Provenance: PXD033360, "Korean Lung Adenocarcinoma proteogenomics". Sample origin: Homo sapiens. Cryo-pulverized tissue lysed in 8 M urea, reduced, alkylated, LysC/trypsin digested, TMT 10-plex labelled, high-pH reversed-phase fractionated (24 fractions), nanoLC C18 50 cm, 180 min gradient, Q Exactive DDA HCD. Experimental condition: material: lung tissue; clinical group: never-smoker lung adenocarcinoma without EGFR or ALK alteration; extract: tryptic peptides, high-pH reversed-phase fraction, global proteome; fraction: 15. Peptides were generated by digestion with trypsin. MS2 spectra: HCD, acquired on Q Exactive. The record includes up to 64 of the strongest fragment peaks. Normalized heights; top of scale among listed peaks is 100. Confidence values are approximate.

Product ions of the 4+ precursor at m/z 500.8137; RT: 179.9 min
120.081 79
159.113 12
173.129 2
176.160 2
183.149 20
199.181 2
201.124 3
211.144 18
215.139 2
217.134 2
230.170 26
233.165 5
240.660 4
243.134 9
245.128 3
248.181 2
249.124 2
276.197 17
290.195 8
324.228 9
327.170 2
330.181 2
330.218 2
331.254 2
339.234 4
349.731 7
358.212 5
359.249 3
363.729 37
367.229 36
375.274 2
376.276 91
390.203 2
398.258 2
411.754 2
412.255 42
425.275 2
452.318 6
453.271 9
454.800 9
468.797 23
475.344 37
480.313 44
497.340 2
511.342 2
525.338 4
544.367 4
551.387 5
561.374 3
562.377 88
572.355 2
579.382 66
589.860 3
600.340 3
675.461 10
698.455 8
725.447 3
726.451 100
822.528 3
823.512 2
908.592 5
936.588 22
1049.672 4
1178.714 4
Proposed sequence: (+229.16)-HLVFPLLEFLSVK(+229.16)
Assignment confidence: 0.99
Elemental formula: C93[13C]8H160N18[15N]2O21
Matched intensity: 91%
Cleavages seen: 12 of 12
Residues whose order the peaks leave open: none
Labelled peaks:
120.081 79 immonium F
159.113 12 unknown
173.129 2 internal LS-CO
176.160 2 unknown
183.149 20 internal PL-CO
199.181 2 unknown
201.124 3 internal LS
211.144 18 internal PL
215.139 2 internal LE-CO
217.134 2 internal FP-CO
230.170 26 cleaved tag
233.165 5 unknown
240.660 4 b2^2
243.134 9 internal LE
245.128 3 internal FP
248.181 2 unknown
249.124 2 unknown
276.197 17 unknown
290.195 8 b3^2
324.228 9 internal PLL
327.170 2 unknown
330.181 2 unknown
330.218 2 unknown
331.254 2 unknown
339.234 4 a1
349.731 7 unknown
358.212 5 internal FPL
359.249 3 y1-NH3
363.729 37 b4^2
367.229 36 b1
375.274 2 unknown
376.276 91 y1
390.203 2 internal LEF
398.258 2 unknown
411.754 2 unknown
412.255 42 b5^2
425.275 2 unknown
452.318 6 a2
453.271 9 internal PLLE
454.800 9 unknown
468.797 23 b6^2
475.344 37 y2
480.313 44 b2
497.340 2 unknown
511.342 2 unknown
525.338 4 b7^2
544.367 4 y3-H2O
551.387 5 a3
561.374 3 b3-H2O
562.377 88 y3
572.355 2 unknown
579.382 66 b3
589.860 3 b8^2
600.340 3 internal PLLEF
675.461 10 y4
698.455 8 a4
725.447 3 unknown
726.451 100 b4
822.528 3 y5
823.512 2 unknown
908.592 5 a6
936.588 22 b6
1049.672 4 b7
1178.714 4 b8